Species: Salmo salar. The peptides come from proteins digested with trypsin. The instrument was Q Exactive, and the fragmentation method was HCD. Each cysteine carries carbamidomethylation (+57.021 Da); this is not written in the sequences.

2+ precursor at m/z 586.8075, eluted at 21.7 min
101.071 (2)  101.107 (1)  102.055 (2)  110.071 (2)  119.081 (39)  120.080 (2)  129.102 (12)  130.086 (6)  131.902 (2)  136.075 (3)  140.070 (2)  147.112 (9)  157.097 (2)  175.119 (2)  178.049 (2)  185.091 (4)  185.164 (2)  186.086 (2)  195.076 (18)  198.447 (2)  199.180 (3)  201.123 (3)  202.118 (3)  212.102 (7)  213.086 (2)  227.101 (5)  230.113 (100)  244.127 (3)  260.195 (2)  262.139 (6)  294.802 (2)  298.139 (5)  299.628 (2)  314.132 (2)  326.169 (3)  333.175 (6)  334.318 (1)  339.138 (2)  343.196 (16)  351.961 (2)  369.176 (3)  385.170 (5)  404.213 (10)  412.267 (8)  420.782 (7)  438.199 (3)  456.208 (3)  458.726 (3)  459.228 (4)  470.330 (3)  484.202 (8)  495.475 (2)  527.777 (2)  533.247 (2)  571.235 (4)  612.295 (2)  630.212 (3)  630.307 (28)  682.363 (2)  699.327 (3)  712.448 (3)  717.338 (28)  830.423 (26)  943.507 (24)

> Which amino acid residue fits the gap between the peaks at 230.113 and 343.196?
That is a gap of 113.083, so it matches leucine or isoleucine (L/I) (residue mass 113.084).

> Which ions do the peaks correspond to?
101.071  Imm-Q
101.107  Imm-K
102.055  Imm-E
129.102  y1-H2O
130.086  y1-NH3
147.112  y1
157.097  internal SP-CO
185.091  internal SP
201.123  internal IS
202.118  a2
212.102  b2-H2O
213.086  b2-NH3
227.101  internal PE
230.113  b2
244.127  y2-H2O
262.139  y2
298.139  internal PEA
314.132  internal SPE
326.169  b3-NH3
333.175  y3
343.196  b3
369.176  internal PEAA
385.170  internal SPEA
404.213  y4
484.202  internal PEAAD
527.777  y10-NH3(2+)
612.295  y6-H2O
630.307  y6
699.327  y7-H2O
717.338  y7
830.423  y8
943.507  y9

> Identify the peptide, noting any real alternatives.
TQIISPEAADK [very likely]